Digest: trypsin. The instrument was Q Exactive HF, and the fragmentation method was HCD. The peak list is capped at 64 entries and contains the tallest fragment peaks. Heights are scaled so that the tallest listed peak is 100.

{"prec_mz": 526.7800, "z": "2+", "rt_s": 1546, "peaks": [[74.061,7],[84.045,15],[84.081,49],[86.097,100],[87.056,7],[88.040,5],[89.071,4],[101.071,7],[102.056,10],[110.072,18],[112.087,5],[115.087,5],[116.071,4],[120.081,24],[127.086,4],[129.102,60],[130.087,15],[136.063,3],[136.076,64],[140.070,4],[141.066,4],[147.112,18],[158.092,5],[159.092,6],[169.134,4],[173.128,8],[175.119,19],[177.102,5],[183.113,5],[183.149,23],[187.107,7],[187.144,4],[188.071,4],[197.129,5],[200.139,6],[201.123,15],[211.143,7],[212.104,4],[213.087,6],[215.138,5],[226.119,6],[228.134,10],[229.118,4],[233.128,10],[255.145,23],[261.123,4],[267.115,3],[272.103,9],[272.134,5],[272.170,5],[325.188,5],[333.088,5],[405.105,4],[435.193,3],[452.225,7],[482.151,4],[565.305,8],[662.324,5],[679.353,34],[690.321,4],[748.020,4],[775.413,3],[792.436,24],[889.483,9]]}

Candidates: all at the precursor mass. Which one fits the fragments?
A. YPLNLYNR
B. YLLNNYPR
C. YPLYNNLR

YPLNLYNR, labeled A. The counts of b and y ions that match are 7 for A, 3 for B and 5 for C.

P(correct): 0.99
Peak annotations: y1 175.119 | y3 452.225 | y4 565.305 | y5 679.353 | y6 792.436 | y7 889.483 | b2 261.123 | y1-NH3 158.092 | y2-NH3 272.134 | y3-NH3 435.193 | y5-NH3 662.324 | y6-NH3 775.413 | a2 233.128 | PLN internal 325.188 | imm L/I 86.097 | imm N 87.056 | imm R-NH3 112.087 | imm Y 136.076